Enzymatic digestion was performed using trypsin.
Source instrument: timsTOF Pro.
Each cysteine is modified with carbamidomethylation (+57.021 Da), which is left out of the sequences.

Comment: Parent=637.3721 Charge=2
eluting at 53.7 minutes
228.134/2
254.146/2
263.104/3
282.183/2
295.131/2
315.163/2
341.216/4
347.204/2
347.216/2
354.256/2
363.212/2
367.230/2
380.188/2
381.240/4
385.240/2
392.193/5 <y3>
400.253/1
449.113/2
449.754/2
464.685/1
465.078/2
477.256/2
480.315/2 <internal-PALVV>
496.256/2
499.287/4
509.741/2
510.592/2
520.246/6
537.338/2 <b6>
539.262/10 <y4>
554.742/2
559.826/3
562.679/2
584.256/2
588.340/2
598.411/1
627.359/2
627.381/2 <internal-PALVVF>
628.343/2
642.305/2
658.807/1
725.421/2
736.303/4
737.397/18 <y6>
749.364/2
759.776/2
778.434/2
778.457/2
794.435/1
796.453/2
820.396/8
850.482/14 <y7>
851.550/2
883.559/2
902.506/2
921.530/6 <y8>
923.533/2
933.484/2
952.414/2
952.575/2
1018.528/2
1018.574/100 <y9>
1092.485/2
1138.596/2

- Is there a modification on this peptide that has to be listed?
  No reportable modification.

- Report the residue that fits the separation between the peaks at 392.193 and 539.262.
  That is a gap of 147.069, so it matches phenylalanine (F) (residue mass 147.068).

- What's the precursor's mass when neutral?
  Evaluating 2 × (m/z − 1.00728) gives 1272.730 Da.

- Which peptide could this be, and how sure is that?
    VGVPALVVFMNK: 99%

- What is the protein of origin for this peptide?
  Elongation factor Tu (tufA, Q99QM0), residues 126 to 137.

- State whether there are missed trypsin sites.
  Missed sites: 0.